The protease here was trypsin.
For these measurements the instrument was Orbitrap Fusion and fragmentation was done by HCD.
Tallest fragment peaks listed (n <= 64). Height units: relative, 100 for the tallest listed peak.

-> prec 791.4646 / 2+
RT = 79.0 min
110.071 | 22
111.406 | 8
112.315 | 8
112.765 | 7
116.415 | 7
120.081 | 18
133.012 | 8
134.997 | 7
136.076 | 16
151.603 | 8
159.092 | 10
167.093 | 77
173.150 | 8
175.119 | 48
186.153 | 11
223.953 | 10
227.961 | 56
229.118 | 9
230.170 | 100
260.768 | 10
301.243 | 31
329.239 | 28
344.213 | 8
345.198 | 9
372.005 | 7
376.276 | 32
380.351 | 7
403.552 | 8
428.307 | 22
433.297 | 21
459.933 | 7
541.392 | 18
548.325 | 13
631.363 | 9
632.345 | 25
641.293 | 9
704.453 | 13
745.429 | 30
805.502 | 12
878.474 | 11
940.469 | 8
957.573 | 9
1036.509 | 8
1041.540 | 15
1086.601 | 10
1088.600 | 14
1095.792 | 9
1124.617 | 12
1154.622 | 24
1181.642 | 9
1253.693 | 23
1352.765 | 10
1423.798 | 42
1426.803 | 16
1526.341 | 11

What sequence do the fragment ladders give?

The precursor ion at m/z 791.4646 carries charge 2+, so its neutral mass is 1580.915 Da.

The y series is read from the C-terminus and starts from water plus a proton (19.018):
y1 175.119: +156.101 = R
y(n) 878.474: +703.355 = a stretch that the mass alone does not identify
y(n) 1041.540: +163.066 = Y
y(n) 1154.622: +113.082 = L/I
y(n) 1253.693: +99.071 = V
Mass difference, last y ion to MH+: 328.23 = V with the terminal +229.16

We read the b series from the N-terminus, starting from a proton (1.007):
b1 329.239: +328.232 = V with the terminal +229.16
b2 428.307: +99.068 = V
b3 541.392: +113.085 = L/I
b4 704.453: +163.061 = Y
b5 805.502: +101.049 = T
b(n) 1124.617: +319.115 = a stretch that the mass alone does not identify
b(n) 1181.642: +57.025 = G
Step from the final b ion to the whole peptide (MH+ - H2O): 382.27 = a stretch that the mass alone does not identify

Across the two ladders, b 1181.642 to the complement of y 175.119: 226.17 = a mass that would fit L/I + L/I

From these steps alone: [TMT6plex]-VVLYT[gap 319.115]G[gap 226.17]R. L is written for L/I.

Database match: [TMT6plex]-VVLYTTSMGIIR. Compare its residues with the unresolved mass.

The gap of 319.115 is TSM, calculated 319.120.
The gap of 226.17 is II, calculated 226.168.
Peptide mass: 1580.916 Da (calculated).

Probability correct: 0.99
Assigned peaks:
y1+ +R: 175.119
y8+: 878.474
y9+ +Y: 1041.540
y10+ +L: 1154.622
y11+ +V: 1253.693
b1+ +[TMT6plex]-V: 329.239
b2+ +V: 428.307
b3+ +L: 541.392
b4+ +Y: 704.453
b5+ +T: 805.502
b8+ +TSM: 1124.617
b9+ +G: 1181.642
a1+: 301.243
imm Y: 136.076
whole tag: 230.170